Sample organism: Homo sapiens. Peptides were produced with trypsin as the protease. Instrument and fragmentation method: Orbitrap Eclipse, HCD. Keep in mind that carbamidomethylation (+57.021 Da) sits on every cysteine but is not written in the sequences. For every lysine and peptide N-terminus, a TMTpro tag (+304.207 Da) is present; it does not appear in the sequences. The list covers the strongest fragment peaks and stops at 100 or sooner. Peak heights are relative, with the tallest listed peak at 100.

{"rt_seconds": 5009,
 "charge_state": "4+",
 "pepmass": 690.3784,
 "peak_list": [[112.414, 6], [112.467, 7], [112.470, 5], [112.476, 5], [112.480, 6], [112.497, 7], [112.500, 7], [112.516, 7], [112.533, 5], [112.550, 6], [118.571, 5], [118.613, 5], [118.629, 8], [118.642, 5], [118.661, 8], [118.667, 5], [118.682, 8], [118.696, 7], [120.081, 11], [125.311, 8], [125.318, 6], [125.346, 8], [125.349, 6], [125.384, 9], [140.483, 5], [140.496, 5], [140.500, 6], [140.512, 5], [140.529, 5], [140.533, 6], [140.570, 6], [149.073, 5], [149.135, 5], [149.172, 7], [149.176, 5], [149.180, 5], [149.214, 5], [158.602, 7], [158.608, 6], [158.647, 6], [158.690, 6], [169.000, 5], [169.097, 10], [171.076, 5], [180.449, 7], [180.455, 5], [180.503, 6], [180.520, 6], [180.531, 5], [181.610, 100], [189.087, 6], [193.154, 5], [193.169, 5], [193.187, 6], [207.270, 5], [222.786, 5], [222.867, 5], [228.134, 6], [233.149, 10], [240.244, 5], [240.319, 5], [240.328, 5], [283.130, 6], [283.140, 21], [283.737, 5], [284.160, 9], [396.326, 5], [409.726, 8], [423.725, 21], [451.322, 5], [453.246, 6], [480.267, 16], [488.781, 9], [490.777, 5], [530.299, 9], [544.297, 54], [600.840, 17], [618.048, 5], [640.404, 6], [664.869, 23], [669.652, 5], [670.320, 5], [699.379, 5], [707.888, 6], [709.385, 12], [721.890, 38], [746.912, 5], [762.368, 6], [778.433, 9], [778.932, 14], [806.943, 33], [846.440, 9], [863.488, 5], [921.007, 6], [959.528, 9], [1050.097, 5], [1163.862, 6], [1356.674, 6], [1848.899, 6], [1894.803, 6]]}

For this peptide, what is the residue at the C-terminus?
Residue: leucine or isoleucine (L/I).

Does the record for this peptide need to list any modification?
The answer is no.

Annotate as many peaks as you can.
233.149 -> y2 | 709.385 -> b3 | 846.440 -> b4 | 423.725 -> b4 2+ | 959.528 -> b5 | 480.267 -> b5 2+ | 544.297 -> b6 2+ | 600.840 -> b7 2+ | 664.869 -> b8 2+ | 721.890 -> b9 2+ | 778.433 -> b10 2+ | 806.943 -> b11 2+ | 863.488 -> b12 2+ | 283.140 -> int. NPA | 453.246 -> int. PANIG | 120.081 -> imm F | 778.932 -> b10 2+ M+1

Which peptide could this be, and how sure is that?
FQEHLQLQNLGINPANIGFSTL
Conf.: 99%
Close rivals: none close

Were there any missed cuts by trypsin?
Count: 0.

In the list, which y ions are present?
y2.